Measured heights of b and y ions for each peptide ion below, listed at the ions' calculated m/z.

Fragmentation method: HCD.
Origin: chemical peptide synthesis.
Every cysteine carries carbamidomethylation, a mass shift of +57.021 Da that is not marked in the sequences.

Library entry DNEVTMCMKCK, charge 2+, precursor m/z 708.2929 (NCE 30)
<peak mz="147.113" i="6"/> y1+
<peak mz="230.077" i="44"/> b2+
<peak mz="307.143" i="19"/> y2+
<peak mz="359.120" i="69"/> b3+
<peak mz="429.179" i="2"/> y6++
<peak mz="435.238" i="10"/> y3+
<peak mz="458.188" i="10"/> b4+
<peak mz="479.702" i="7"/> y7++
<peak mz="529.237" i="10"/> y8++
<peak mz="559.236" i="6"/> b5+
<peak mz="566.279" i="8"/> y4+
<peak mz="593.758" i="11"/> y9++
<peak mz="650.779" i="15"/> y10++
<peak mz="726.310" i="24"/> y5+
<peak mz="857.350" i="27"/> y6+
<peak mz="958.398" i="100"/> y7+
<peak mz="1057.466" i="35"/> y8+
<peak mz="1186.509" i="10"/> y9+
<peak mz="1269.473" i="3"/> b10+

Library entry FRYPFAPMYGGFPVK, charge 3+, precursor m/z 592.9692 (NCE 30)
<peak mz="147.113" i="13"/> y1+
<peak mz="304.177" i="5"/> b2+
<peak mz="343.234" i="34"/> y3+
<peak mz="384.208" i="6"/> y7++
<peak mz="391.703" i="14"/> b6++
<peak mz="440.229" i="26"/> b7++
<peak mz="449.728" i="1"/> y8++
<peak mz="467.240" i="12"/> b3+
<peak mz="490.302" i="2"/> y4+
<peak mz="498.255" i="59"/> y9++
<peak mz="505.749" i="3"/> b8++
<peak mz="533.773" i="1"/> y10++
<peak mz="547.324" i="7"/> y5+
<peak mz="587.281" i="1"/> b9++
<peak mz="604.345" i="49"/> y6+
<peak mz="711.361" i="33"/> b5+
<peak mz="767.409" i="77"/> y7+
<peak mz="782.398" i="100"/> b6+
<peak mz="898.449" i="31"/> y8+
<peak mz="995.502" i="33"/> y9+
<peak mz="1010.492" i="20"/> b8+

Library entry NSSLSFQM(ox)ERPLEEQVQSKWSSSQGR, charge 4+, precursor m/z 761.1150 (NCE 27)
<peak mz="175.119" i="1"/> y1+
<peak mz="202.082" i="35"/> b2+
<peak mz="232.140" i="1"/> y2+
<peak mz="289.114" i="8"/> b3+
<peak mz="360.199" i="1"/> y3+
<peak mz="384.191" i="11"/> y10+++
<peak mz="402.198" i="2"/> b4+
<peak mz="404.191" i="1"/> y7++
<peak mz="447.231" i="1"/> y4+
<peak mz="468.238" i="2"/> y8++
<peak mz="489.230" i="3"/> b5+
<peak mz="511.754" i="2"/> y9++
<peak mz="534.263" i="2"/> y5+
<peak mz="575.784" i="3"/> y10++
<peak mz="615.974" i="1"/> y16+++
<peak mz="621.295" i="8"/> y6+
<peak mz="625.318" i="2"/> y11++
<peak mz="668.008" i="2"/> y17+++
<peak mz="689.347" i="6"/> y12++
<peak mz="711.022" i="4"/> y18+++
<peak mz="753.868" i="3"/> y13++
<peak mz="760.034" i="7"/> y19+++
<peak mz="802.720" i="17"/> y20+++
<peak mz="807.374" i="15"/> y7+
<peak mz="818.390" i="1"/> y14++
<peak mz="851.743" i="31"/> y21+++
<peak mz="880.754" i="100"/> y22+++
<peak mz="918.449" i="45"/> y23+++
<peak mz="923.458" i="6"/> y16++
<peak mz="935.469" i="2"/> y8+
<peak mz="937.440" i="1"/> b24+++
<peak mz="947.459" i="67"/> y24+++
<peak mz="976.470" i="8"/> y25+++
<peak mz="1022.501" i="5"/> y9+
<peak mz="1139.548" i="1"/> y19++
<peak mz="1150.560" i="3"/> y10+
<peak mz="1320.627" i="1"/> y22++

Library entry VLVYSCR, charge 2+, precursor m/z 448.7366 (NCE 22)
<peak mz="175.119" i="8"/> y1+
<peak mz="213.160" i="58"/> b2+
<peak mz="312.228" i="11"/> b3+
<peak mz="335.150" i="2"/> y2+
<peak mz="342.660" i="11"/> y5++
<peak mz="399.202" i="4"/> y6++
<peak mz="422.182" i="16"/> y3+
<peak mz="585.245" i="50"/> y4+
<peak mz="684.313" i="100"/> y5+
<peak mz="797.397" i="11"/> y6+